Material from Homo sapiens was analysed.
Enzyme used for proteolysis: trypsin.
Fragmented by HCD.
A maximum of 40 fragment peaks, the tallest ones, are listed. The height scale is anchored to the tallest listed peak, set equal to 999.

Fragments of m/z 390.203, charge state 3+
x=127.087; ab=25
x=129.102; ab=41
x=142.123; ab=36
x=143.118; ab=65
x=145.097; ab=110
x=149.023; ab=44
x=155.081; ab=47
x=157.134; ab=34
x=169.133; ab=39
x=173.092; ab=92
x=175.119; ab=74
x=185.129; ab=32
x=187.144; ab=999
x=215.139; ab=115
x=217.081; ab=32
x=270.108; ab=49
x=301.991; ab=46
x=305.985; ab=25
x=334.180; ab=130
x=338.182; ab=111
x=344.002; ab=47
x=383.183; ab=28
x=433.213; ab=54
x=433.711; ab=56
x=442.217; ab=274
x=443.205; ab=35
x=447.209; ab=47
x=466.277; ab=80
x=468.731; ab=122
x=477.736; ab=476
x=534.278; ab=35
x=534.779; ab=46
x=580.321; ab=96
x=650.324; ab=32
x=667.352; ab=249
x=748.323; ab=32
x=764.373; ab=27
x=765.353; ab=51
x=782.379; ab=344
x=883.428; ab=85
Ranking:
1. TLATDSNKYR (confident)
Modified residues: none
Theoretical neutral mass: 1167.5884 Da
Measured neutral mass: 1167.587 Da
Order not fixed by the main ion series: none
What each peak is: y(1)+ = 175.119; y(2)+ = 338.182; y(3)+ = 466.277; y(4)+ = 580.321; y(5)+ = 667.352; y(5)++ = 334.180; y(6)+ = 782.379; y(7)+ = 883.428; y(7)++ = 442.217; y(8)++ = 477.736; y(9)++ = 534.278; b(2)+ = 215.139; y(5)-NH3+ = 650.324; y(6)-H2O+ = 764.373; y(6)-NH3+ = 765.353; y(6)-NH3++ = 383.183; y(7)-H2O++ = 433.213; y(8)-H2O++ = 468.731; a(2)+ = 187.144; internal AT-CO = 145.097; internal AT-H2O = 155.081; internal LA-CO = 157.134; internal AT = 173.092; internal LA = 185.129; internal TD = 217.081; y(7)-H2O++ isotope = 433.711; y(9)++ isotope = 534.779